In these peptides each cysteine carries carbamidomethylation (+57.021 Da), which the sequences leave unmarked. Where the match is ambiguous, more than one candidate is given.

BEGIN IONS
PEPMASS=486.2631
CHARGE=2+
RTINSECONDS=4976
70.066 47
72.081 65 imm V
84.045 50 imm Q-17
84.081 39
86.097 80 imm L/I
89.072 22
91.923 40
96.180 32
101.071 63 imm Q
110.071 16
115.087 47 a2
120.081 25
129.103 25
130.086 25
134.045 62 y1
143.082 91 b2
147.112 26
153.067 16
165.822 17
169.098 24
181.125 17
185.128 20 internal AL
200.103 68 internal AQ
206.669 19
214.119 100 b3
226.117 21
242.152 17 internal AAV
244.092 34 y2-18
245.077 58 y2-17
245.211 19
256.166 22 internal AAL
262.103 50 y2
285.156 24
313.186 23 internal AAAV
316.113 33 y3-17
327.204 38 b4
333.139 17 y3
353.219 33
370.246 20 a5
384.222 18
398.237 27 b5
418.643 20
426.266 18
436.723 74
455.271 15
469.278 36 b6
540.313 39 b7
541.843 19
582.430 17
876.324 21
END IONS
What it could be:
  AAALAAAVAQD (prob. 0.99)
Modifications: none; Formula: C41H70N12O15; Calculated mass: 970.5084 Da; Precursor mass error: +3.4 ppm; Matched intensity: 61%; Cleavages seen: 9 of 10; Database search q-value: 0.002; Taxon: Homo sapiens; Order taken from the database: none

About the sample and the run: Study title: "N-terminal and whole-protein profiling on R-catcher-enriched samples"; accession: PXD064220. The sample was prepared from Homo sapiens. Conditions of this sample: material: cell line lysate, R-catcher-enriched proteins; treatment: R-catcher pull-down (N-terminal arginylation binder); extract: whole-protein tryptic digest, high-pH RPLC fractionated; fraction: high-pH fraction 11. Proteins were subjected to digestion with trypsin. The instrument was Q Exactive, and the fragmentation method was HCD.